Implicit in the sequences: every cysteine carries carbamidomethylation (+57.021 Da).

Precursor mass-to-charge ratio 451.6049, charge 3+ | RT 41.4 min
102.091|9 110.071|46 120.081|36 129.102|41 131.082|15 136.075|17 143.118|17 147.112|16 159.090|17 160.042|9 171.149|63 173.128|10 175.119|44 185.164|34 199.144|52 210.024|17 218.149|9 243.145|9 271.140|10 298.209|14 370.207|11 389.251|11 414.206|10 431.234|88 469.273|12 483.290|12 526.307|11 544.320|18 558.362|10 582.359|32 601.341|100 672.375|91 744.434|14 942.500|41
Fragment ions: 175.119 y_1+; 431.234 y_4+; 544.320 y_5+; 601.341 y_6+; 672.375 y_7+; 942.500 y_11+; 199.144 b_2+; 298.209 b_3+; 582.359 b_7+; 414.206 y_4-NH3+; 171.149 a_2+; 271.140 int. GGGV; 370.207 int. LNAA
Best candidate: VVVIGGGVAGLNAAR
Estimated confidence: almost certain, 99%
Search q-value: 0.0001
Protein: Alanine dehydrogenase (RAM_40805, A0A9R0P5D0)
Residues: 171-185
Taxon: Amycolatopsis mediterranei

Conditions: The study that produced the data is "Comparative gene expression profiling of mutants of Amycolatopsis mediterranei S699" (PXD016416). The sample was sourced from Amycolatopsis mediterranei S699. Experimental condition: material: cells. Protease used: trypsin. Measured on Q Exactive.